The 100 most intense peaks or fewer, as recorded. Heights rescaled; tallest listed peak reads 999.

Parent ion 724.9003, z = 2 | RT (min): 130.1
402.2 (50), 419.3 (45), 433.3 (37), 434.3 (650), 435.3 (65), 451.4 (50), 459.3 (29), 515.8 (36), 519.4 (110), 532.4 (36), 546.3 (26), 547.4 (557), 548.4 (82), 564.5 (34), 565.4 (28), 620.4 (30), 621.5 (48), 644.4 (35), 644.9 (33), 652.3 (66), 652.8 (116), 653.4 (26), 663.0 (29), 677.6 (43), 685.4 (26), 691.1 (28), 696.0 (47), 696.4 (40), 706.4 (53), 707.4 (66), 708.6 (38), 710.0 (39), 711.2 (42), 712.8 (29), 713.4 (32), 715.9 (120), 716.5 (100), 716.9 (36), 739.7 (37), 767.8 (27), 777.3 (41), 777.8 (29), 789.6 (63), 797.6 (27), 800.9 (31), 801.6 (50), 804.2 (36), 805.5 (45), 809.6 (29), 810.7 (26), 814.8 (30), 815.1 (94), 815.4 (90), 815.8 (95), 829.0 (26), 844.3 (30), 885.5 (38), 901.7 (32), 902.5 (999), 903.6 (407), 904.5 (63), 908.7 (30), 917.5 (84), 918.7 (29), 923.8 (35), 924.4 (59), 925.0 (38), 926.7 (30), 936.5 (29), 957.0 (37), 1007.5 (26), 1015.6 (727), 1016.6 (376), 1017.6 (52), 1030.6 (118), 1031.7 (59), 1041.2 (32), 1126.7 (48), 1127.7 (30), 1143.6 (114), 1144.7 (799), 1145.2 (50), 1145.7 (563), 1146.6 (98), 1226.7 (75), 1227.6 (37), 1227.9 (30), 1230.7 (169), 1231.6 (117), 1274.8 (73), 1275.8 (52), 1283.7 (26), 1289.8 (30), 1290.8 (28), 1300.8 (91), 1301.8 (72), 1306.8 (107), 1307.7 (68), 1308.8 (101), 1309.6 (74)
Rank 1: (itraq8)-ELPSWILMR (95%)
Chemical formula: C60[13C]7H109N16[15N]O16S | Monoisotopic mass: 1447.8164 Da | Precursor mass error: -20.9 ppm | Explained intensity: 49% | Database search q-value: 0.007 | Measured neutral mass: 1447.786 Da
Identified fragments:
419.3: y3
434.3: b1
435.3: b1 M+1
519.4: a2
532.4: y4
547.4: b2
548.4: b2 M+1
644.4: b3
713.4: b4-H2O
715.9: prec-H2O^2
805.5: y6
885.5: y7-NH3
902.5: y7
903.6: y7 M+1
917.5: b5
918.7: b5 M+1
1015.6: y8
1016.6: y8 M+1
1030.6: b6
1031.7: b6 M+1
1143.6: b7
1274.8: b8
1275.8: b8 M+1

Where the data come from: The sample was prepared from Rattus norvegicus. Conditions of this sample: strain: Sprague Dawley; material: primary neonatal cardiomyocytes; treatment: anti-Flag immunoprecipitation; medium: DMEM/F12 with 10% fetal bovine serum; mixed conditions: 3 Flag-MEF2A transfected and 3 non-transfected control IPs. Peptides were generated by digestion with trypsin. Fragment spectra were generated by CID and measured on Orbitrap Fusion. Fragment m/z values are accurate only to about 0.5.